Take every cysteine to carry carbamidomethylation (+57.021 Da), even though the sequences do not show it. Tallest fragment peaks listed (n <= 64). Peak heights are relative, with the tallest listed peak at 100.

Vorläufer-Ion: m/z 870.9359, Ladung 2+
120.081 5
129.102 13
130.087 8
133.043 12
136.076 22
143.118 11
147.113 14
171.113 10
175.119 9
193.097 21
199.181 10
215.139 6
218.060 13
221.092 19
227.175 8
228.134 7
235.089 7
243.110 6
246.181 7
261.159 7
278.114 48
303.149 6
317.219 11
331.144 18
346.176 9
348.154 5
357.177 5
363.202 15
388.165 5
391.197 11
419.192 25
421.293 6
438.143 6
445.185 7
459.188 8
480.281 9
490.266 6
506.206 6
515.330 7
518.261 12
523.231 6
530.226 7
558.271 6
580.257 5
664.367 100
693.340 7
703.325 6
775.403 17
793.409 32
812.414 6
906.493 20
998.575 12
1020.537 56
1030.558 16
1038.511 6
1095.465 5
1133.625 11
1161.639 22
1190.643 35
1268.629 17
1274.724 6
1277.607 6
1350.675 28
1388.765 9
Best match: GYGLCGINIEPSYAVK
Confidence in the match: very strong
Modifications: only the fixed ones
Elemental formula: C78H121N19O24S
Calculated monoisotopic mass: 1739.8553 Da
Backbone bonds with an ion: 13 of 15
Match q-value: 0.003
From protein: Granulins domain-containing protein (LOC112296134, A9TQW9)
Neutral mass: 1739.857 Da
Stretches of unproven order: G1-Y2, P11-S12
Marked peaks: y1 = 147.113; y2 = 246.181; y3 = 317.219; y4 = 480.281; y6 = 664.367; y7 = 793.409; y8 = 906.493; y9 = 1020.537; y10 = 1133.625; y11 = 1190.643; y12 = 1350.675; b2 = 221.092; b3 = 278.114; b4 = 391.197; y1-18 = 129.102; y1-17 = 130.087; y7-18 = 775.403; b7-18 = 703.325; a2 = 193.097; a4 = 363.202; internal GL-28 = 143.118; internal GL = 171.113; internal CG = 218.060; internal IN = 228.134; internal GLC = 331.144; internal PSY = 348.154; internal NIE = 357.177; internal GLCG = 388.165; internal PSYA = 419.192; internal CGIN = 445.185; internal PSYAV = 518.261; imm. C(cam) = 133.043; imm. Y = 136.076

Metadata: The sample: organism: Physcomitrella patens. Proteins were digested with trypsin. Measured on Q Exactive.